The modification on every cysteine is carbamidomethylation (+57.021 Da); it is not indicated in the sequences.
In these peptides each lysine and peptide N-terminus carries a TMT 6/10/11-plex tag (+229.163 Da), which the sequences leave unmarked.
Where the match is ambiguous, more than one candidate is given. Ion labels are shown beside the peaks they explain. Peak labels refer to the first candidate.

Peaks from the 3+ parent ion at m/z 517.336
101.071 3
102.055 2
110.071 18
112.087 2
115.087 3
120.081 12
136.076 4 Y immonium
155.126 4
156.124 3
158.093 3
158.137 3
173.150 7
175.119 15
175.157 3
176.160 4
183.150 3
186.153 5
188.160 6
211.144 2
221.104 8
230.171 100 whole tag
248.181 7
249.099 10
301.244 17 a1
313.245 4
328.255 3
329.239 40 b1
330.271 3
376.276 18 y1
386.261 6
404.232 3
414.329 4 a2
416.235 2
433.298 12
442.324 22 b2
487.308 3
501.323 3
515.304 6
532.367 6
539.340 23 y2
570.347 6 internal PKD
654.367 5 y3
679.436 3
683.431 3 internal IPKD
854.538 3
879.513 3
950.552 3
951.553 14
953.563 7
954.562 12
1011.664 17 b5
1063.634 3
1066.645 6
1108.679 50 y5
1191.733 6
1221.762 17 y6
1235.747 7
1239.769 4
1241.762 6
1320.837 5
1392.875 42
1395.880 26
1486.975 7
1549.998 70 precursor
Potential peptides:
1. VIPKDYK: 0.98
PTMs: only the fixed ones
Cleavages seen: 5 of 6
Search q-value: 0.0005
Precursor neutral mass: 1548.986 Da
Stretches of unproven order: P3-K4

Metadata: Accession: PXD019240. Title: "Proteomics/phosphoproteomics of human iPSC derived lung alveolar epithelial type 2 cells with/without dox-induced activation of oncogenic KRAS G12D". The biological material was derived from Homo sapiens. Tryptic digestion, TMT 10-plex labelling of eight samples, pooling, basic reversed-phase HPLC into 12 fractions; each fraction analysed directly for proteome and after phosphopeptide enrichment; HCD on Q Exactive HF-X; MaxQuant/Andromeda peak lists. The sample: strain: iPSC line with NKX2-1 GFP and SFTPC tdTomato reporters; material: iPSC-derived alveolar epithelial type 2 cells; genotype: doxycycline-inducible KRAS G12D in AAVS1; extract: whole proteome; tmt mix: doxycycline vs vehicle. Proteolytic enzyme: trypsin. Spectrometer: Q Exactive HF-X. Fragments with a clear isotope pattern were recalculated as singly charged ions.